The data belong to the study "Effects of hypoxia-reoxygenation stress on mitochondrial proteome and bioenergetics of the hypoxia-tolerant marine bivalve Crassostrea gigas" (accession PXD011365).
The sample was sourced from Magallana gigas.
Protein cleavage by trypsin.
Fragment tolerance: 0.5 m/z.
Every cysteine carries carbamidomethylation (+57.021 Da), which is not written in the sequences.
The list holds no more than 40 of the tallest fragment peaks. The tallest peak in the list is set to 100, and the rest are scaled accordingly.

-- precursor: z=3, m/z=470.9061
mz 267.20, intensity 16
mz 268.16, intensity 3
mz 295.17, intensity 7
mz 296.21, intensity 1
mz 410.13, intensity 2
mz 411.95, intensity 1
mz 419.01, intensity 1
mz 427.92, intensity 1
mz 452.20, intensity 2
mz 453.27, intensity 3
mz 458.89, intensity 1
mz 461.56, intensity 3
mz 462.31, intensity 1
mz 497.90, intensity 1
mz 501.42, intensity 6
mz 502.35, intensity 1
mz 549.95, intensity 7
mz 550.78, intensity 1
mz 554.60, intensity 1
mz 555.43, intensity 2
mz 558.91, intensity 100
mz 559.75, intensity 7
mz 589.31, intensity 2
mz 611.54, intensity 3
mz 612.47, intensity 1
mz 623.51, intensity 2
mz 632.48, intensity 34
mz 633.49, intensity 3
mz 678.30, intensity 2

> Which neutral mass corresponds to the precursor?
1409.696 Da. Working: subtract the proton mass 1.00728 from the m/z, then multiply by 3.

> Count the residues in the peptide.
11 residues long.

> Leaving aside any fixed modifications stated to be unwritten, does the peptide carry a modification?
No, none.

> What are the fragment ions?
m/z 501.42: y8++
m/z 558.91: y9++
m/z 632.48: y10++
m/z 549.95: y9-H2O++
m/z 267.20: a2

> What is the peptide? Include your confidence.
FFDFQHSLLEK
Conf.: 99%